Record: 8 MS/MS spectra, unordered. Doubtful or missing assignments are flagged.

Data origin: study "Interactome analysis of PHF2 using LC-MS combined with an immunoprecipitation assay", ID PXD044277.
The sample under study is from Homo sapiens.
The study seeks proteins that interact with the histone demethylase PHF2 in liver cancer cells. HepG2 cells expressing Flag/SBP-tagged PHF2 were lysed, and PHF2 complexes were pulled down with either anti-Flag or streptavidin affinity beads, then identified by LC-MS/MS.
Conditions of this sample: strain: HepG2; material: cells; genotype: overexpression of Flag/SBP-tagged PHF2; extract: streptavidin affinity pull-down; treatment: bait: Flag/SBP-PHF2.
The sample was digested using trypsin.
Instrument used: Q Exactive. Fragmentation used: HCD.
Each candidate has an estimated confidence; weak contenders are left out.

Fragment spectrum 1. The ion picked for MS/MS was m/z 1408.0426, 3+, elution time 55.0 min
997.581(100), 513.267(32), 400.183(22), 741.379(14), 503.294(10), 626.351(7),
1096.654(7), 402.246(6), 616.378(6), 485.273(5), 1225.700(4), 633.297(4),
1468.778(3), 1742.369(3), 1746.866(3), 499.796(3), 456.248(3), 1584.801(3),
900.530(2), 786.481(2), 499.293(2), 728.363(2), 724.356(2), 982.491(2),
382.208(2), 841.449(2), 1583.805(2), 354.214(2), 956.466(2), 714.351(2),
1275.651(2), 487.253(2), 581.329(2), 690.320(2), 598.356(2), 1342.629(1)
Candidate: [+57.0215]-IDNLIDPGSPFLELSQFAGYQLYDNEEVPGGGIITGIGR
Estimated confidence: 35%
Other contenders: none close
Peak labels: int(PGGGI) 382.208; b3 400.183; y4 402.246; int(DNLI) 456.248; a4 485.273; int(PFLE) 487.253; y11^2+ 499.293; y11^2+ isotope 499.796; y5 503.294; b4 513.267; a5 598.356; y6 616.378; b5 626.351; b6-NH3 724.356; b6 741.379; y8 786.481; y10 900.530; b9 982.491; y11 997.581; y12 1096.654; y13 1225.700; y15 1468.778; y16 1583.805; y16 isotope 1584.801; y17 1746.866

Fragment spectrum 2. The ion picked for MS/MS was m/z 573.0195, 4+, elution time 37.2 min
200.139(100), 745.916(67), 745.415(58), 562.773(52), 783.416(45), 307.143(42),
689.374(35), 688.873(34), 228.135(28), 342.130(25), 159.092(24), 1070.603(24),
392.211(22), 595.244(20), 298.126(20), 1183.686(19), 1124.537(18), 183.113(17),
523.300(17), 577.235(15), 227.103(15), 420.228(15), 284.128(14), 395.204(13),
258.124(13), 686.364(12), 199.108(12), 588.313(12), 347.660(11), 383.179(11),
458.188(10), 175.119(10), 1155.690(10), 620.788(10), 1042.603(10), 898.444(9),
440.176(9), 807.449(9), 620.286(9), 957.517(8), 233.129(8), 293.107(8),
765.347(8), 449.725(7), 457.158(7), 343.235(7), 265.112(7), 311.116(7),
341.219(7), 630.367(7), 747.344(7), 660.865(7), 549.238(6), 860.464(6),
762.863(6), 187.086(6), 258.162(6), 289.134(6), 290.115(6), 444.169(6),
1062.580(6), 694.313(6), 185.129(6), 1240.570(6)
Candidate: [+42.0106]-HMFHVAWVDPEDPYKGYR
Estimated confidence: 85%
Other contenders: none close
Peak labels: immonium W 159.092; y1 175.119; b2-H2O 293.107; b4^2+ 298.126; b2 311.116; int(DPE) 342.130; b5^2+ 347.660; b6^2+ 383.179; y6^2+ 392.211; y3 395.204; b3-H2O 440.176; y7^2+ 449.725; int(DPED) 457.158; b3 458.188; y4 523.300; y9^2+ 562.773; b4-H2O 577.235; b4 595.244; y10^2+ 620.286; y10^2+ isotope 620.788; y5 686.364; b5 694.313; b6-H2O 747.344; y12^2+ 762.863; b6 765.347; y6 783.416; y7 898.444; y9 1124.537

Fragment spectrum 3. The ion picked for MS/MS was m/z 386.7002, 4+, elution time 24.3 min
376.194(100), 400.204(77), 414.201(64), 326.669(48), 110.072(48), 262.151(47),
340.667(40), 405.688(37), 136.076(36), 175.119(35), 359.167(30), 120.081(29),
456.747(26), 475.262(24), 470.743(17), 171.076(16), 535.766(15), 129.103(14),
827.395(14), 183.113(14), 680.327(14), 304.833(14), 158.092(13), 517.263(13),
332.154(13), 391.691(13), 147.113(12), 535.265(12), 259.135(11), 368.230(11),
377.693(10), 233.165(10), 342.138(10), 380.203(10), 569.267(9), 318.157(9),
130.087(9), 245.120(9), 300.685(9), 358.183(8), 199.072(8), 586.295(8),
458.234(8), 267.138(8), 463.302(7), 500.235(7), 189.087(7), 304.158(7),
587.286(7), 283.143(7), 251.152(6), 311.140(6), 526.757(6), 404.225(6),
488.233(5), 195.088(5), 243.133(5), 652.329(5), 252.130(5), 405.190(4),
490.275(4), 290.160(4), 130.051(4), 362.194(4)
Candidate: [+57.0215]-HGKHYFIEVNSR
Estimated confidence: 45%
Other contenders: HGK[+57.0215]HYFIEVNSR, probability 15%; H[+57.0215]GKHYFIEVNSR, probability 15%
These differ only in where the modification sits.
Peak labels, assuming the first: immonium H 110.072; immonium F 120.081; immonium Y 136.076; y1-NH3 158.092; y1 175.119; b1 195.088; int(IE) 243.133; b4^2+ 259.135; y2 262.151; int(YF-CO) 283.143; int(YF) 311.140; b5-NH3^2+ 332.154; b5^2+ 340.667; y3-H2O 358.183; y3-NH3 359.167; b3-H2O 362.194; y3 376.194; b3 380.203; b6-NH3^2+ 405.688; b6^2+ 414.201; y4-NH3 458.234; b7^2+ 470.743; y4 475.262; b4-NH3 500.235; b4 517.263; b8-NH3^2+ 526.757; b8^2+ 535.265; b8^2+ isotope 535.766; y5-H2O 586.295; a5 652.329; b5 680.327; b6 827.395

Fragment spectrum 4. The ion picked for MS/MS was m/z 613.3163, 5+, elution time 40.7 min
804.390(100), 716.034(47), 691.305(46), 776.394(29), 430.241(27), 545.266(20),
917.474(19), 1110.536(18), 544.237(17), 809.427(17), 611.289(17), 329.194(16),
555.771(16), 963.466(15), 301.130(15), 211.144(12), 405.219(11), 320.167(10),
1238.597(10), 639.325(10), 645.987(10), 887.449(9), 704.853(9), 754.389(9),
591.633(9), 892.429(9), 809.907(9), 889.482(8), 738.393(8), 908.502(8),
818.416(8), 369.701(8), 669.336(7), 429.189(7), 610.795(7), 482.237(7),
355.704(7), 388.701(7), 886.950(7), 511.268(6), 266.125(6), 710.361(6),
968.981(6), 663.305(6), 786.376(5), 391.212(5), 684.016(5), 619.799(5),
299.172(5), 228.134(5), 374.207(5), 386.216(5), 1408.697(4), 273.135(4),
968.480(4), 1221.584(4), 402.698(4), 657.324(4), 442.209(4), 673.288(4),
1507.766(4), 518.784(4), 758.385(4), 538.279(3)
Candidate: EREEFLIPIYHQVAVQFAD[-18.0106]LHDTPGR
Estimated confidence: 85%
Other contenders: none close
Peak labels: int(IP) 211.144; int(QV) 228.134; int(HQ) 266.125; y5^2+ 273.135; int(QVA) 299.172; int(YH) 301.130; y3 329.194; int(PIY) 374.207; b6^2+ 402.698; int(YHQ) 429.189; y4 430.241; y9^2+ 482.237; int(PIYH) 511.268; b4 544.237; y5 545.266; y10^2+ 555.771; y16^3+ 591.633; y11-H2O^2+ 610.795; y11-NH3^2+ 611.289; y11^2+ 619.799; int(PIYHQ) 639.325; y17^3+ 645.987; y12^2+ 669.336; b5 691.305; y13^2+ 704.853; y19^3+ 716.034; int(PIYHQV) 738.393; y14^2+ 754.389; a6 776.394; b6-H2O 786.376; b6 804.390; y15-NH3^2+ 809.907; y15^2+ 818.416; y16^2+ 886.950; y16^2+ isotope 887.449; a7 889.482; y8 892.429; b7 917.474; y9 963.466; y17^2+ 968.480; y17^2+ isotope 968.981; y10 1110.536; y11 1238.597; y13 1408.697; y14 1507.766

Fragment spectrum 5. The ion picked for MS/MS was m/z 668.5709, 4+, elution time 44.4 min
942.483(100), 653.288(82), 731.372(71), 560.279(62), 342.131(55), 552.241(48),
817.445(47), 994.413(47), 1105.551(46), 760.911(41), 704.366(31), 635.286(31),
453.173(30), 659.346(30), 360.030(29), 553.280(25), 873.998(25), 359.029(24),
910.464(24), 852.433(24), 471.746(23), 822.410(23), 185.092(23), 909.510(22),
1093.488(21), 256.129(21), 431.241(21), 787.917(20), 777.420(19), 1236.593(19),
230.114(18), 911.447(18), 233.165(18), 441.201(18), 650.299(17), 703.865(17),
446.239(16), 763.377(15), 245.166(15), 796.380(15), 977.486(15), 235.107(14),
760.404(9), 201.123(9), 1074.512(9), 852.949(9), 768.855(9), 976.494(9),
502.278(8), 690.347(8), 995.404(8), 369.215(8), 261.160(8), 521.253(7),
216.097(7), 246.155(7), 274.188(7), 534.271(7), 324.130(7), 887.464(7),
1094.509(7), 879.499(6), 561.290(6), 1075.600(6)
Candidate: HGEEVTPEDVLSAAMYPD[-18.0106]VFAHFK
Estimated confidence: 35%
Other contenders: none close
Peak labels: int(SAA) 230.114; b3 324.130; int(PED) 342.131; y3 431.241; int(PEDV) 441.201; b4 453.173; y8^2+ 471.746; y4 502.278; b5 552.241; y9^2+ 553.280; b6-H2O 635.286; b6 653.288; y8 942.483; b9 994.413; b10 1093.488; y9 1105.551; y10 1236.593

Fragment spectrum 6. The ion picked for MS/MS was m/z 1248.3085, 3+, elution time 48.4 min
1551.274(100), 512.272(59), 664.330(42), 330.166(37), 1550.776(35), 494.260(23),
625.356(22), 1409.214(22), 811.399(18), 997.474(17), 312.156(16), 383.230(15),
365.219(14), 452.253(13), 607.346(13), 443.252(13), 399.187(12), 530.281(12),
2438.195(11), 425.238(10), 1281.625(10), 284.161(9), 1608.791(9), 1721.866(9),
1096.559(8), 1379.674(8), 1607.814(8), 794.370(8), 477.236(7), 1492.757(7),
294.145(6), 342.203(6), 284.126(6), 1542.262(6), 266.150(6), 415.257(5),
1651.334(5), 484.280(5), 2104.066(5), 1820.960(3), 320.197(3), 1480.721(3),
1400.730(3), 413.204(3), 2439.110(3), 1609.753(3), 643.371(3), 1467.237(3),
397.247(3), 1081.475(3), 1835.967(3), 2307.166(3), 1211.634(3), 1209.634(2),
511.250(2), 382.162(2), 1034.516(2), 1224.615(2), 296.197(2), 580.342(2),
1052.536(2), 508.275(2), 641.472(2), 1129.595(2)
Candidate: TVELSIPADPANLDSE[+57.0215]AKIIQQAGQVWFPDSAFK
Estimated confidence: 30%
Other contenders: TVELSIPADPANLDSEAK[+57.0215]IIQQAGQVWFPDSAFK, probability 25%; TVELSIPADPANLD[+57.0215]SEAKIIQQAGQVWFPDSAFK, probability 5%; TVELSIPAD[+57.0215]PANLDSEAKIIQQAGQVWFPDSAFK, probability 5%
These differ only in where the modification sits.
Peak labels, assuming the first: int(PAD) 284.126; b3-H2O 312.156; b3 330.166; int(VEL) 342.203; y3 365.219; a4 415.257; b4-H2O 425.238; b4 443.252; y4 452.253; int(PANLD) 511.250; b5-H2O 512.272; b5 530.281; b6-H2O 625.356; b6 643.371; y6 664.330; y7-NH3 794.370; y7 811.399; y8 997.474; y9 1096.559; y10 1224.615; y11 1281.625; y25^2+ 1409.214; y13 1480.721; y28-NH3^2+ 1542.262; y28^2+ 1550.776; y28^2+ isotope 1551.274; y14 1608.791; y15 1721.866; y20 2307.166

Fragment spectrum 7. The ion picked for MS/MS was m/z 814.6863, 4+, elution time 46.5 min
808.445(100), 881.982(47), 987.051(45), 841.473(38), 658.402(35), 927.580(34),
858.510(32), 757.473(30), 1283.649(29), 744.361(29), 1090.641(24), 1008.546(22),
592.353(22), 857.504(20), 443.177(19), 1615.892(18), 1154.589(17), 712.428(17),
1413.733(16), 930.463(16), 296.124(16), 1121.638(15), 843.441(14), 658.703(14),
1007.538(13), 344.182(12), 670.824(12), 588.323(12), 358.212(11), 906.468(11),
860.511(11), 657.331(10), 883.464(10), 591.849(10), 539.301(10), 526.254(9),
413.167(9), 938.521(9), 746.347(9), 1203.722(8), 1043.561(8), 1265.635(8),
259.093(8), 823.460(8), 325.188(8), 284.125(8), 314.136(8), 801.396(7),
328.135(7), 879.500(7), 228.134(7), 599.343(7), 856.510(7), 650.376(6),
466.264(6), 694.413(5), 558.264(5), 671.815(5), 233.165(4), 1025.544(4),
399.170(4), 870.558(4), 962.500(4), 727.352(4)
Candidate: [+42.0106]-KLDVTIEPSEEPLFPADELYGIVGANLKR
Estimated confidence: 60%
Other contenders: none close
Peak labels: int(NL) 228.134; int(EE) 259.093; int(PAD) 284.125; int(EPS-H2O) 296.124; int(EPS) 314.136; int(TIE) 344.182; int(PLF) 358.212; int(PADE) 413.167; int(EPSE) 443.177; int(PADEL) 526.254; y15^3+ 539.301; y16^3+ 588.323; b5 599.343; y6 658.402; b6-H2O 694.413; b6 712.428; y7 757.473; y15^2+ 808.445; b7-H2O 823.460; b7 841.473; y8 870.558; y16^2+ 881.982; y9 927.580; b8 938.521; b17^2+ 962.500; y18^2+ 987.051; b9-H2O 1007.538; b9 1025.544; y10 1090.641; b10 1154.589; y11 1203.722; b11-H2O 1265.635; b11 1283.649; y15 1615.892

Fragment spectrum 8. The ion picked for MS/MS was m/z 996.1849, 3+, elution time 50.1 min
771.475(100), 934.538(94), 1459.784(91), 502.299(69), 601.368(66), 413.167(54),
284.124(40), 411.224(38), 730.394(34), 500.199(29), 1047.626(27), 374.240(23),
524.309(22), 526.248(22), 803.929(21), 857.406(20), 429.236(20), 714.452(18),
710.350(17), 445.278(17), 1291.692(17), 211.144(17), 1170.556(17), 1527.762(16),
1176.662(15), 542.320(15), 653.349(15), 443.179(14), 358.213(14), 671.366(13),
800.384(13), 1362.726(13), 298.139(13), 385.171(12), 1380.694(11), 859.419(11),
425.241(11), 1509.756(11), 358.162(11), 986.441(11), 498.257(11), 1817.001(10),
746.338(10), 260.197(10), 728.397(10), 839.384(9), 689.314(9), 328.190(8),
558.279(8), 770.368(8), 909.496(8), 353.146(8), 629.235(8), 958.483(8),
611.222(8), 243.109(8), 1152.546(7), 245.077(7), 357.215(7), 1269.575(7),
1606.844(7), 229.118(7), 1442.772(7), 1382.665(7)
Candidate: LDVTIEPSE[+57.0215]EPLFPADELYGIVGANLK
Estimated confidence: 35%
Other contenders: LDVTIEPSEE[+57.0215]PLFPADELYGIVGANLK, probability 35%
These differ only in where the modification sits.
Peak labels, assuming the first: int(PL) 211.144; b2 229.118; int(GAN) 243.109; int(DE) 245.077; y2 260.197; int(PAD) 284.124; b3 328.190; y3-NH3 357.215; int(DEL) 358.162; int(PLF) 358.213; y3 374.240; b4-H2O 411.224; int(E[+57.0215]EP) 413.167; b4 429.236; y4 445.278; int(EPSE[+57.0215]) 500.199; y5 502.299; y10^2+ 524.309; b5 542.320; y6 601.368; b6-H2O 653.349; b6 671.366; int(PADELY) 689.314; y7 714.452; y14^2+ 730.394; y8 771.475; y15^2+ 803.929; y9 934.538; y26^3+ 958.483; y10 1047.626; b10-H2O 1152.546; b10 1170.556; y11 1176.662; y12 1291.692; y13 1362.726; b12 1380.694; y14 1459.784; b13-H2O 1509.756; b13 1527.762; y15 1606.844; y17 1817.001